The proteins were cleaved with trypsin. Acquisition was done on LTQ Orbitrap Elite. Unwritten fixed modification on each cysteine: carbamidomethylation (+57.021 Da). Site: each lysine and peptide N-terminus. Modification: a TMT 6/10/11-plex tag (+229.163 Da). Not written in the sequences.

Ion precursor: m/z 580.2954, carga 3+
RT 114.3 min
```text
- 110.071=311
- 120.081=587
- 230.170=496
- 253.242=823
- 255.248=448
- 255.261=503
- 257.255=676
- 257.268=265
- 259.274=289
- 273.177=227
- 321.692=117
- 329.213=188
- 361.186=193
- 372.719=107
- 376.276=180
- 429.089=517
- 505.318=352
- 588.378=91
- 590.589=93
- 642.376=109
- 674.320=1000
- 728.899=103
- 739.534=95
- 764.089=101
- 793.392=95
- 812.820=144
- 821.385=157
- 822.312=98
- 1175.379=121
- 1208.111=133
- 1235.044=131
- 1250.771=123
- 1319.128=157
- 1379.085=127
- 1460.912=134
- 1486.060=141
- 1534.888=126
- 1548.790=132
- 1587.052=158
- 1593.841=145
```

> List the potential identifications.
DVDDFFEHEK (near certain, 99%)

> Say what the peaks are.
b4 (674.320) | imm. F (120.081) | whole tag (230.170) | y2 (505.318) | imm. H (110.071) | y1 (376.276) | b5 (821.385) | y3^2 (321.692) | y3 (642.376) | a5 (793.392)

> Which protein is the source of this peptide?
Sorting nexin 6 (A0A3Q2FMF5), residues 178 to 187; the same sequence is also encoded elsewhere (other genes: 1).

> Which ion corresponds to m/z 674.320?
You are looking at b4 at m/z 674.320, which corresponds to the first 4 residues (DVDD), charge 1+.

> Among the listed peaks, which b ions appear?
b4 and b5.

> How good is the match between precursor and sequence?
Theoretical m/z = 580.2945, thus error = +1.6 ppm.